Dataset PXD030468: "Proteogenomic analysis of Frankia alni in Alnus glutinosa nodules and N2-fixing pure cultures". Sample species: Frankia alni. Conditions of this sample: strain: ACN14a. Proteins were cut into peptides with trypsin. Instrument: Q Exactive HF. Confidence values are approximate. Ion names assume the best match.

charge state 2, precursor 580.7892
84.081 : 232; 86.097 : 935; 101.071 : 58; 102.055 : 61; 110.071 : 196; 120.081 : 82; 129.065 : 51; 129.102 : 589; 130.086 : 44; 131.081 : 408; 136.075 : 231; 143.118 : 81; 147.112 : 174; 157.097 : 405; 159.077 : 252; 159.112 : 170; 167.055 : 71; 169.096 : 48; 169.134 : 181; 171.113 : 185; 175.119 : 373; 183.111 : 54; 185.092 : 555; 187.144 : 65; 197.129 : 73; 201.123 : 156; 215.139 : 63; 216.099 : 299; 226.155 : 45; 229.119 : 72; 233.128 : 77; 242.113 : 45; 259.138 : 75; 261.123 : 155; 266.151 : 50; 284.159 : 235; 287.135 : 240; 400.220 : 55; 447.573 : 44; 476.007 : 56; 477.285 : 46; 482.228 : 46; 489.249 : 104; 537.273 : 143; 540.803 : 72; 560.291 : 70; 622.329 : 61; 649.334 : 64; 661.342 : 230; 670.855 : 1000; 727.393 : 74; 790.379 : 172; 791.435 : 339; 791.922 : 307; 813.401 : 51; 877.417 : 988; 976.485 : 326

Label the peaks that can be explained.
ion	m/z
y1 +R	175.119
y4 +AWQ	560.291
y5 +T	661.342
y6 +E	790.379
y7 +S	877.417
y8 +V	976.485
y9++ +P	537.273
b2 +SP	185.092
b3 +V	284.159
b3-H2O	266.151
b5-H2O	482.228
a2	157.097
imm. Q	101.071
imm. E	102.055

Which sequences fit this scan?
1. SPVSETAWQR (99%)